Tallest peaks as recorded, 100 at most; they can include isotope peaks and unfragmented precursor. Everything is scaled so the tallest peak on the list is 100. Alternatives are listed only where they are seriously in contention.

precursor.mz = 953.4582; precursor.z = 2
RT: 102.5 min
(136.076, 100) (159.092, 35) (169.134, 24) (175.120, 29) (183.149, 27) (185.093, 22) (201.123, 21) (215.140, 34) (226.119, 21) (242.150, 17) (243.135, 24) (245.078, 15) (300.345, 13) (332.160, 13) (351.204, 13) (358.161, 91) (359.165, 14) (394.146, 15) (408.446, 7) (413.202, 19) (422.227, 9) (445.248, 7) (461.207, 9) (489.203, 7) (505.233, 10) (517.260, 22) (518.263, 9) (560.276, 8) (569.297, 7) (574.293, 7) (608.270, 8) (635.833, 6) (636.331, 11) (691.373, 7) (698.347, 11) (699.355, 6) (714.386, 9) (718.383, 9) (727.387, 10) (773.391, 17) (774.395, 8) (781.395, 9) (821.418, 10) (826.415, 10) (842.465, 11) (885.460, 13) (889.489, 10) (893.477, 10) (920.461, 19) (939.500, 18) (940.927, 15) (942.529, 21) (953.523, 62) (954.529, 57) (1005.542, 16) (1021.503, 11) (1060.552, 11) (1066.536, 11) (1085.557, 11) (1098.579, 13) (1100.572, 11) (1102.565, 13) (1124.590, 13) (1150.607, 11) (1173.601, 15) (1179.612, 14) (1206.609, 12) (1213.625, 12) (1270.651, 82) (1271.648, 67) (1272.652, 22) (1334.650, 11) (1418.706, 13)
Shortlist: {"LEDMFPAYLQEAFFGK": "99%"}
Mods: none; Molecular formula: C91H128N18O25S; Precursor error: -0.0 ppm; Share of listed intensity explained: 42%; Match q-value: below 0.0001; Protein match: Histone-lysine N-methyltransferase 2D (Kmt2d, A0A0A0MQ73); Residues whose order the peaks leave open: L1-E2, E11-F13, F14-K16
Peak annotations: 351.204: y3 +FGK, 698.347: y6 +EAF, 826.415: y7 +Q, 939.500: y8 +L, 1102.565: y9 +Y, 1173.601: y10 +A, 1270.651: y11 +P, 635.833: y11²⁺, 243.135: b2 +LE, 358.161: b3 +D, 489.203: b4 +M, 215.140: a2, 461.207: a4, 332.160: PAY internal, 394.146: DMF internal, 445.248: PAYL internal, 136.076: imm(Y), 359.165: b3 isotope, 699.355: y6 isotope, 1271.648: y11 isotope, 1272.652: y11 2nd isotope

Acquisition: The material is from Mus musculus. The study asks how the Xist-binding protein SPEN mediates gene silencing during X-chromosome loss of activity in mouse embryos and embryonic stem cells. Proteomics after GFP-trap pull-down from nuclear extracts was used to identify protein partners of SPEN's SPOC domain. The sample: material: nuclear extract; extract: GFP-trap immunoprecipitate. Digestion was done with trypsin. Instrument: Q Exactive HF-X, HCD.